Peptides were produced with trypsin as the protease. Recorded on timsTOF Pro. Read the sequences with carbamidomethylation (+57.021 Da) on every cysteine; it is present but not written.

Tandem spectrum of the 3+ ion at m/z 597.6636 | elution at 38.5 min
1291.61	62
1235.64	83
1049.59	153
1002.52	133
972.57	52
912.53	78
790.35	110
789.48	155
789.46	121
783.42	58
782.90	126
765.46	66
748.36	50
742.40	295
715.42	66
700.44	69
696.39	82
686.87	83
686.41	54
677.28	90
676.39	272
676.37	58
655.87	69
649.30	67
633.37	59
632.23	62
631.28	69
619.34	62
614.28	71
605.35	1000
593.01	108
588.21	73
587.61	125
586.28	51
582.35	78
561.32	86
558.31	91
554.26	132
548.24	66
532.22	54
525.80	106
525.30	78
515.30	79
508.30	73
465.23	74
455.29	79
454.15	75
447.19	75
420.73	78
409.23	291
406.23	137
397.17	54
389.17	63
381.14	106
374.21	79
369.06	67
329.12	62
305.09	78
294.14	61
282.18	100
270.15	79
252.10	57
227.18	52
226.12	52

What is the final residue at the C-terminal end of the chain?
R, that is, arginine.

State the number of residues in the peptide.
Number of residues: 16.

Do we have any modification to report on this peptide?
No reportable modification.

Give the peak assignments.
409.23 y3, 508.30 y4, 605.35 y5, 676.39 y6, 789.48 y7, 1049.59 y9, 525.30 y9++, 1235.64 y11, 782.90 y14++, 227.18 b2, 455.29 b4, 742.40 b7, 1002.52 b9, 282.18 internal LAP, 374.21 internal PYL, 447.19 internal DAPY

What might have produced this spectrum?
LLVETDAPYLAPVPHR [almost certain]

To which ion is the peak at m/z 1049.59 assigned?
m/z 1049.59 is due to y9, that is, the last 9 residues (PYLAPVPHR), charge 1+.

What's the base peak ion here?
m/z 605.35: y5, the last 5 residues (PVPHR), charge 1+.

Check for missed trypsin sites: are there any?
None were missed.

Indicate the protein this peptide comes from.
Hydrolase, TatD family (BruAb1_1002, Q57DD2), residues 199 to 214.